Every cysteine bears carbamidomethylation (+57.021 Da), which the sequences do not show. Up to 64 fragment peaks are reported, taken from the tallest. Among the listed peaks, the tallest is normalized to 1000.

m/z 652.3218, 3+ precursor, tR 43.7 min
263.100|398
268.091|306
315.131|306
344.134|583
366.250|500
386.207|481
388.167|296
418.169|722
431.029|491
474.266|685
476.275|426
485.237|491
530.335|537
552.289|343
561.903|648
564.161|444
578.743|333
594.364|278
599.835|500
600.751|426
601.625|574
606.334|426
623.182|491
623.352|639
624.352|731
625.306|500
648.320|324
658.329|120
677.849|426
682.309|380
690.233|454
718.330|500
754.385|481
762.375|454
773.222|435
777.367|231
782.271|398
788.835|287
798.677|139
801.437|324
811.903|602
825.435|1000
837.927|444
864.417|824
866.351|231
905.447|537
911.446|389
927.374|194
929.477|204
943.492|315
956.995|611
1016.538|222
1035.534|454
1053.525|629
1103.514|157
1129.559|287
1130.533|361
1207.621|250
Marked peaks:
- y5, 623.35
- y6 +M, 754.39
- y7 +A, 825.44
- y9 +LD, 1053.53
- b6, 485.24
- b12, 1130.53
- y5-NH3, 606.33
- y9-H2O, 1035.53
- y11-H2O, 1207.62
- y14-H2O^2+, 762.38
- y17-NH3^2+, 905.45
- AAMN internal, 388.17
Best hit: AGDVAAMNTALDAMTIAYR [highly likely]
PTMs: none; Chemical formula: C82H135N23O28S2; Matched intensity: 24%; Cleavages seen: 5 of 18; Protein match: Methyl-accepting chemotaxis protein (CCNA_00538, A0A0H3C5P6); Location: 134-152; Neutral mass: 1953.944 Da

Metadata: Biological source: Caulobacter vibrioides NA1000. Conditions of this sample: strain: NA1000; material: whole cells. Enzyme used for proteolysis: trypsin. Instrument: timsTOF Pro.